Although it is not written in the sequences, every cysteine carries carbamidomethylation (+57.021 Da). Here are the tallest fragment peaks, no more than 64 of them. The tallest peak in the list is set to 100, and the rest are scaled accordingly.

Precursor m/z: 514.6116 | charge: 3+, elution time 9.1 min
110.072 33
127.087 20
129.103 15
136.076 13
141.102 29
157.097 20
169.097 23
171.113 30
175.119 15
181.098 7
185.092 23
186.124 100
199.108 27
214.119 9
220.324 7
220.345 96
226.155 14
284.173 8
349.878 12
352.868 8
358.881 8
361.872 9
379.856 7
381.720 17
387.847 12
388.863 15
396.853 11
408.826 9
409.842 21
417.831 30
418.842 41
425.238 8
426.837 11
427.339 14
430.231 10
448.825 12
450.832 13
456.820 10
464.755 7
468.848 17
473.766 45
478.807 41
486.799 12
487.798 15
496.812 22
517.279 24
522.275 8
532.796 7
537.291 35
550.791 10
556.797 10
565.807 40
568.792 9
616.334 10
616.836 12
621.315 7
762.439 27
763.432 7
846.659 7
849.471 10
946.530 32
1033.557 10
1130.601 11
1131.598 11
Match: NVPTPSPSPKPQHR
Probability correct: 0.99
Precursor error: +1.3 ppm | Matched intensity: 38% | Bond coverage: 9 of 13 | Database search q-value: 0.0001 | Protein match: Fatty acid elongase 2 (ELO2, P25358) | Position in protein: 331-344 | Neutral mass: 1540.813 Da | Residues whose order the peaks leave open: N1-V2, P9-K10, P11-H13
Labelled peaks: [(110.072, "imm. H"), (175.119, "y1+"), (186.124, "a2+"), (214.119, "b2+"), (381.720, "y6++"), (425.238, "y7++"), (464.755, "y8-H2O++"), (473.766, "y8++"), (517.279, "y9++"), (537.291, "y4+"), (556.797, "y10-H2O++"), (565.807, "y10++"), (616.334, "y11++"), (616.836, "y11++ isotope"), (762.439, "y6+"), (849.471, "y7+"), (946.530, "y8+"), (1033.557, "y9+"), (1130.601, "y10+"), (1131.598, "y10+ isotope")]

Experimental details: Organism: Saccharomyces cerevisiae. Conditions of this sample: strain: BY4741; material: anti-HA immunoprecipitate of cell lysate; genotype: wild type; treatment: anti-HA immunoprecipitation; medium: YPD; extract: in-gel tryptic digest. Protein cleavage by trypsin. MS/MS on Q Exactive HF, fragmentation by HCD.